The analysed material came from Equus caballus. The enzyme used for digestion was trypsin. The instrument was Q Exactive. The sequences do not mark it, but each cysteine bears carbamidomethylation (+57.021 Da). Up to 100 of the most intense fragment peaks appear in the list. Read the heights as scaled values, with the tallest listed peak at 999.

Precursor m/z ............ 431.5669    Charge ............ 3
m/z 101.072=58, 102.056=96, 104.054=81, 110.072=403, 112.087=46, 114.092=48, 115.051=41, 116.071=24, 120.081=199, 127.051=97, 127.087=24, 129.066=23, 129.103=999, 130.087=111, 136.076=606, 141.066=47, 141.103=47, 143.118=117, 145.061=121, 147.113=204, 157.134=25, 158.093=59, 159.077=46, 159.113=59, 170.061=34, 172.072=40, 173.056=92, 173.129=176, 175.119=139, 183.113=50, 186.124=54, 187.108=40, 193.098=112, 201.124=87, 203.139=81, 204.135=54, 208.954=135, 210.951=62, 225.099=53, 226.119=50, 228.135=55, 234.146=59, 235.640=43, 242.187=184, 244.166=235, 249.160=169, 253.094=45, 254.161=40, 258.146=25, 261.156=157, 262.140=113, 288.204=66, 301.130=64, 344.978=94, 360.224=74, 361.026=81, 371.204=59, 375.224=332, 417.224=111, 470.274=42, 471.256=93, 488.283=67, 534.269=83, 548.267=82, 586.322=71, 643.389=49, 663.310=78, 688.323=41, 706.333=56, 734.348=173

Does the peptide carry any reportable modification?
No, there is none to report.

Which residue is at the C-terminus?
Lysine (K).

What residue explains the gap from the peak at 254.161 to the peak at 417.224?
The peaks are 163.063 apart, matching tyrosine (Y) with residue mass 163.063.

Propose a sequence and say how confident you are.
1) RPYMASVQVGGK (confidence 0.99)

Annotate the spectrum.
101.072  immonium Q
104.054  immonium M
112.087  immonium R-17
129.103  y1-18
130.087  y1-17
136.076  immonium Y
147.113  y1
186.124  y2-18
187.108  y2-17
204.135  y2
254.161  b2
258.146  int(ASV)
261.156  y3
360.224  y4
417.224  b3
471.256  y5-17
488.283  y5
548.267  b4
688.323  b6-18
706.333  b6

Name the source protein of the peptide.
Complement factor D (A0A3Q2LBP6), residues 197 to 208.

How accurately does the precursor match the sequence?
That is an error of +6.3 ppm, since the calculated m/z is 431.5642.